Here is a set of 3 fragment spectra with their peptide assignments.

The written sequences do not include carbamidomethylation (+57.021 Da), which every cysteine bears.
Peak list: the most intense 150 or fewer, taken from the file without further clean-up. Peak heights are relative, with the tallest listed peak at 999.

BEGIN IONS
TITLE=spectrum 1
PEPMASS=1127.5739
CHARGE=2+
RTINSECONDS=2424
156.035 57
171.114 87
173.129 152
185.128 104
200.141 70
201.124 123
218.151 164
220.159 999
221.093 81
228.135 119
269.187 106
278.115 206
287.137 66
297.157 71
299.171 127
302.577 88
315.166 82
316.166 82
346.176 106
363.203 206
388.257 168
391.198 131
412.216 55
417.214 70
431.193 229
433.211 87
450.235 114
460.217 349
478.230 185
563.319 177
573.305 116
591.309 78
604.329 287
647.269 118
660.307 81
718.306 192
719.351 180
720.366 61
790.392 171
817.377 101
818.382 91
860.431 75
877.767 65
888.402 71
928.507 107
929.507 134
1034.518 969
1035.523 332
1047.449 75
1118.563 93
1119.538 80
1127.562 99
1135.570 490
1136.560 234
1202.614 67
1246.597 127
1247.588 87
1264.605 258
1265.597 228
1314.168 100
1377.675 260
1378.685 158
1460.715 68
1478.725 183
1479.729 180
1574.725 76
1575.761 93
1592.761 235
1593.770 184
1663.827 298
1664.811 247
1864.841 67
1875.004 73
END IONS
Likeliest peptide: SLYGGIANTLETPFADSEAVAK
Certainty: 90%
Explained intensity: 67%
Fragment annotation:
int GI 171.114
a2 173.129
int IA 185.128
y2-H2O 200.141
b2 201.124
y2 218.151
int YG 221.093
int GGI 228.135
int YGG 278.115
int ANT 287.137
int IAN 299.171
int PFA 316.166
b3-H2O 346.176
y4 388.257
int LYGG 391.198
int TPFA 417.214
int PFAD 431.193
a5 450.235
b5-H2O 460.217
b5 478.230
a6 563.319
b6-H2O 573.305
b6 591.309
y6 604.329
int PFADSE 647.269
y7 719.351
y8 790.392
b9-NH3 860.431
y10 1034.518
y10 13C 1035.523
p-H2O++ 1118.563
p++ 1127.562
y11 1135.570
b12-H2O 1202.614
y12-H2O 1246.597
y12 1264.605
y13 1377.675
y13 13C 1378.685
y14-H2O 1460.715
y14 1478.725
y14 13C 1479.729
y15-NH3 1575.761
y15 1592.761
y15 13C 1593.770
y16 1663.827

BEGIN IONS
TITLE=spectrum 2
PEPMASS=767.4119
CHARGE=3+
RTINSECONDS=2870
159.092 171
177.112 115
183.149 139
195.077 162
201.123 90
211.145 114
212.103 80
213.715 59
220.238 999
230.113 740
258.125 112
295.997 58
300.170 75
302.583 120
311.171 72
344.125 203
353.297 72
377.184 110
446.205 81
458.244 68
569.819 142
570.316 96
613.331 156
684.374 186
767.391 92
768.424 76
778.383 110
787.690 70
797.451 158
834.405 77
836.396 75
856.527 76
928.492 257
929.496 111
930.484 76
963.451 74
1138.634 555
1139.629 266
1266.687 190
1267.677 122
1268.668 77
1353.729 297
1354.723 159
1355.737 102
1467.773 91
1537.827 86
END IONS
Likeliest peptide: TQFSLWALSGAPIMLAHDITK
Certainty: 99%
Explained intensity: 62%
Source protein: Alpha-galactosidase (TGRH88_003420, A0A7J6KDS8)
Position in protein: 352-372
Fragment annotation:
immonium W 159.092
int PI-CO 183.149
int SL 201.123
int PI 211.145
b2-H2O 212.103
b2 230.113
int WA 258.125
int LW 300.170
b3 377.184
b4-H2O 446.205
y10++ 569.819
y10++ 13C 570.316
y5 613.331
y6 684.374
y7 797.451
b7 834.405
y8 928.492
y8 13C 929.496
b8-NH3 930.484
y10 1138.634
y10 13C 1139.629
y12 1266.687
y13 1353.729
y13 13C 1354.723
y13 13C2 1355.737
y15 1537.827

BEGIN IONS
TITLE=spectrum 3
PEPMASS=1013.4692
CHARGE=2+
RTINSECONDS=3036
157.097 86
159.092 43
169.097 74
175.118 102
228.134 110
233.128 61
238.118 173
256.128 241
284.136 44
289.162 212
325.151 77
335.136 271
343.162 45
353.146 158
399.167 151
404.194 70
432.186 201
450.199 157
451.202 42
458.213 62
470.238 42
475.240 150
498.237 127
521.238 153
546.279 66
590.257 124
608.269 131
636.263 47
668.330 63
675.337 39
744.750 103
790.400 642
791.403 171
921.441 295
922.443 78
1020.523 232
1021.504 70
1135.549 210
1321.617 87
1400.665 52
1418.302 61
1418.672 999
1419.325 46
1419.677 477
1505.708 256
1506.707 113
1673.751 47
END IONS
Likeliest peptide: (-17.03)-QGPSPASPWDVMPFAWGGR
Certainty: 99%
Explained intensity: 82%
Source protein: Heat shock protein 28 (BN1205_033900, B9PSE4)
Position in protein: 143-161
Fragment annotation:
immonium W 159.092
int PA 169.097
y1 175.118
a3 238.118
int SPA 256.128
y3 289.162
a4 325.151
b4-H2O 335.136
int SPAS 343.162
b4 353.146
int PWD 399.167
b5-H2O 432.186
b5 450.199
b5 13C 451.202
y4-NH3 458.213
y4 475.240
int PWDV 498.237
b6 521.238
y5 546.279
b7-H2O 590.257
b7 608.269
y7 790.400
y7 13C 791.403
y8 921.441
y8 13C 922.443
y11 1321.617
y12-H2O 1400.665
y12 1418.672
y12 13C 1419.677
y13 1505.708
y13 13C 1506.707

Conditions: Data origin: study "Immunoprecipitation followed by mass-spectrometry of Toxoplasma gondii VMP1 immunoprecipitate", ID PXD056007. Sample origin: Toxoplasma gondii RH. Sample conditions: strain: RH TIR1; material: tachyzoites grown in human foreskin fibroblasts; genotype: parental (RHTIR1); treatment: no auxin (IAA); time: 48 h post-infection; extract: anti-HA immunoprecipitate. Proteolytic enzyme: trypsin. The peptide ions were fragmented by HCD; the mass spectrometer was Q Exactive HF.